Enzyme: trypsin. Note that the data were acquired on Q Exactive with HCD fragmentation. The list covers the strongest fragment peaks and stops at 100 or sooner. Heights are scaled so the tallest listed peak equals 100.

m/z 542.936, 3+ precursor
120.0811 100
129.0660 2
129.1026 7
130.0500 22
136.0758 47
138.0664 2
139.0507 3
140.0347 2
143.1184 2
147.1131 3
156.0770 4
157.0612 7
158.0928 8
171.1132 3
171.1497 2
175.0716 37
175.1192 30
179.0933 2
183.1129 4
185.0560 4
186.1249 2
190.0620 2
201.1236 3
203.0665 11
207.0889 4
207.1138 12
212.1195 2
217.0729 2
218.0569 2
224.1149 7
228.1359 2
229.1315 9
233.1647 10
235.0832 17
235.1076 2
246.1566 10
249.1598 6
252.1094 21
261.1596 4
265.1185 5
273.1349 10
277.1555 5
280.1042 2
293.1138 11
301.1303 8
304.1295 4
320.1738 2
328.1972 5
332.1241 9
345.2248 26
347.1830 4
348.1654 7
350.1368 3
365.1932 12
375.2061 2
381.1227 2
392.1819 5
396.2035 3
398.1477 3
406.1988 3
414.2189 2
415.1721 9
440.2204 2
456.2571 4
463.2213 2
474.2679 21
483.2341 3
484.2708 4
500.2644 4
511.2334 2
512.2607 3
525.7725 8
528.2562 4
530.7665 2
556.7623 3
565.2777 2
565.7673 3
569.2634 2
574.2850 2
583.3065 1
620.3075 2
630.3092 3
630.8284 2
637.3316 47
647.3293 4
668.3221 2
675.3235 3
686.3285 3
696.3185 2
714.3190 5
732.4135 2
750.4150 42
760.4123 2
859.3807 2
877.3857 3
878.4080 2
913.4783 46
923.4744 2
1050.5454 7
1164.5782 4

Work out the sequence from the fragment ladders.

The 3+ precursor ion, m/z 542.936, has neutral mass 1625.786 Da.

Take water plus a proton (19.018) as the start and read the y series from the C-terminus:
y1 175.1192: +156.1014 = R
y2 246.1566: +71.0374 = A
y3 345.2248: +99.0682 = V
y4 474.2679: +129.0431 = E
y5 637.3316: +163.0637 = Y
y6 750.4150: +113.0834 = L/I
y7 913.4783: +163.0633 = Y
y8 1050.5454: +137.0671 = H
y9 1164.5782: +114.0328 = N
Interval from the last y ion to the full peptide (MH+): 462.22 = an unassigned stretch

In the b series, reading runs from the N-terminus and begins at a proton (1.007):
b2 203.0665: +202.0592 = maybe A + M, or D + S; order not shown
b3 350.1368: +147.0703 = F
b4 463.2213: +113.0845 = L/I
b6 714.3190: +251.0977 = maybe H + N; order not shown
b7 877.3857: +163.0667 = Y

Putting the steps together: [gap 202.0592]FLNHYLYEVAR. This is not a full sequence. Each L may be isoleucine.

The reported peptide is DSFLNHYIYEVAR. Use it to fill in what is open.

DS weighs 202.059, for the gap of 202.0592.
The whole peptide comes to 1625.784 Da, against 1625.786 measured.

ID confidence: 99%
Fragment ions: imm. F at 120.08, imm. Y at 136.08, int(VA-CO) at 143.12, y1-NH3+ at 158.09, int(VA) at 171.11, a2+ at 175.07, y1+ at 175.12, b2-H2O+ at 185.06, b2+ at 203.07, int(SF-CO) at 207.11, int(NH-CO) at 224.11, int(LN) at 228.14, y2-NH3+ at 229.13, int(FL-CO) at 233.16, int(SF) at 235.11, y2+ at 246.16, int(YI-CO) at 249.16, int(NH) at 252.11, int(FL) at 261.16, int(YE-CO) at 265.12, int(HY-CO) at 273.13, int(YI) at 277.16, int(YE) at 293.11, int(HY) at 301.13, y3-NH3+ at 328.20, b3-H2O+ at 332.12, y3+ at 345.22, b3+ at 350.14, int(LNH) at 365.19, int(FLN) at 375.21, int(YEV) at 392.18, int(IYE) at 406.20, int(NHY) at 415.17, int(YIY) at 440.22, y4-H2O+ at 456.26, b4+ at 463.22, y4+ at 474.27, int(FLNH) at 512.26, y8++ at 525.77, int(LNHY) at 528.26, int(YIYE) at 569.26, y9-NH3++ at 574.29, y5-NH3+ at 620.31, y10-NH3++ at 630.83, y5+ at 637.33, a6+ at 686.33, b6+ at 714.32, y6+ at 750.42, b7-H2O+ at 859.38, b7+ at 877.39, y7+ at 913.48, y8+ at 1050.55, y9+ at 1164.58